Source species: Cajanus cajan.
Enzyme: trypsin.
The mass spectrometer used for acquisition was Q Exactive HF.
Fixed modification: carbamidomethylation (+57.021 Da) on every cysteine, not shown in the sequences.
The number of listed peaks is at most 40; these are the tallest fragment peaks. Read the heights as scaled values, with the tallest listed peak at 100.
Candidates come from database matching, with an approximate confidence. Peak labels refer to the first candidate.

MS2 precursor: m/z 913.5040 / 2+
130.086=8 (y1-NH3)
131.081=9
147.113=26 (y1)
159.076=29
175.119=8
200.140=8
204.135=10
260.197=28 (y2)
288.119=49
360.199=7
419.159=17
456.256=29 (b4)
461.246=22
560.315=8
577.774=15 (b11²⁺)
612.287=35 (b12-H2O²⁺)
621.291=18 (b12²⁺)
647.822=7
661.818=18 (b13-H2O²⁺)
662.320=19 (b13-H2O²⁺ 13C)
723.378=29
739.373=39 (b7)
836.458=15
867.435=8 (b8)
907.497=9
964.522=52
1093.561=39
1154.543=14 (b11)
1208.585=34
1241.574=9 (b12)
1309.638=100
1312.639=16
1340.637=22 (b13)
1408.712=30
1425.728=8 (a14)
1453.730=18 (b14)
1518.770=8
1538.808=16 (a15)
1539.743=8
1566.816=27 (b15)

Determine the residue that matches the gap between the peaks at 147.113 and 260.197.
The residue matching the gap of 113.084 is leucine or isoleucine (L/I), residue mass 113.084.

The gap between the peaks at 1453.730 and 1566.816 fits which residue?
Observed difference: 113.086. Matching residue: leucine or isoleucine (L/I). Residue mass: 113.084.

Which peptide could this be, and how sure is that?
IARDPADQTGESVLLIK
Probability: 99%
Likely co-fragmented peptide: SAEMVTDEGAIYVTANR/2 at m/z 913.93, with 159.08 b2 | 175.12 y1 | 288.12 b3 | 360.20 y3 | 419.16 b4 | 461.25 y4 | 560.32 y5 | 723.38 y6 | 836.46 y7 | 907.50 y8 | 964.52 y9 | 1093.56 y10 | 1208.59 y11 | 1309.64 y12 | 1408.71 y13 | 1539.74 y14